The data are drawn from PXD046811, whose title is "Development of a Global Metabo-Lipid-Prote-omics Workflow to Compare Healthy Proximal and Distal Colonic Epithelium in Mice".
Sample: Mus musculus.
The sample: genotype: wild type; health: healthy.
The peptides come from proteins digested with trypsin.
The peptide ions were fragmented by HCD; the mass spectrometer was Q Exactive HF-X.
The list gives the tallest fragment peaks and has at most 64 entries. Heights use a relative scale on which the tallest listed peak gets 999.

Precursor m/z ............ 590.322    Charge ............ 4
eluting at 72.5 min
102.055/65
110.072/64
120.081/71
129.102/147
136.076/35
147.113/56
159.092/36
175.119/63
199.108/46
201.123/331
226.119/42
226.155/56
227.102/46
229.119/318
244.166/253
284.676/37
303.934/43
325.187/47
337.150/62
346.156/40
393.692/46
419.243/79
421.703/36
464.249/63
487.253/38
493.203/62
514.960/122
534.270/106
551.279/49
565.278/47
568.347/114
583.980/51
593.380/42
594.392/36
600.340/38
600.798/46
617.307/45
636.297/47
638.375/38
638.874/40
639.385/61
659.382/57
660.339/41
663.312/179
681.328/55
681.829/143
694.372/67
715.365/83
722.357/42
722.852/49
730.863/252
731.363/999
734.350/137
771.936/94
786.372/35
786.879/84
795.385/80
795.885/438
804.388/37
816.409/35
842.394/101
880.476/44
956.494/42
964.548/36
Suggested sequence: GSKVDIDTPQVDVHGPDLKIPK
Certainty: good
Chemical formula: C104H172N28O34; Calculated monoisotopic mass: 2357.2591 Da; Cleavages seen: 7 of 21; From protein: AHNAK nucleoprotein (Ahnak, E9Q616); Protein positions: 729-750; Residues the ladder does not order: G1-D5, P9-Q10, V11-I20
Marked peaks:
102.055/65 <?>
110.072/64 <imm(H)>
120.081/71 <?>
129.102/147 <y1-18>
136.076/35 <?>
147.113/56 <y1>
159.092/36 <?>
175.119/63 <?>
199.108/46 <?>
201.123/331 <?>
226.119/42 <?>
226.155/56 <y2-18>
227.102/46 <?>
229.119/318 <?>
244.166/253 <y2>
284.676/37 <?>
303.934/43 <?>
325.187/47 <?>
337.150/62 <?>
346.156/40 <?>
393.692/46 <?>
419.243/79 <?>
421.703/36 <?>
464.249/63 <?>
487.253/38 <b5>
493.203/62 <?>
514.960/122 <y14^3+>
534.270/106 <?>
551.279/49 <?>
565.278/47 <?>
568.347/114 <?>
583.980/51 <?>
593.380/42 <?>
594.392/36 <?>
600.340/38 <b6>
600.798/46 <?>
617.307/45 <?>
636.297/47 <?>
638.375/38 <?>
638.874/40 <?>
639.385/61 <?>
659.382/57 <y12^2+>
660.339/41 <?>
663.312/179 <?>
681.328/55 <?>
681.829/143 <?>
694.372/67 <?>
715.365/83 <b7>
722.357/42 <?>
722.852/49 <?>
730.863/252 <?>
731.363/999 <?>
734.350/137 <?>
771.936/94 <y14^2+>
786.372/35 <?>
786.879/84 <?>
795.385/80 <?>
795.885/438 <?>
804.388/37 <?>
816.409/35 <b8>
842.394/101 <?>
880.476/44 <?>
956.494/42 <?>
964.548/36 <?>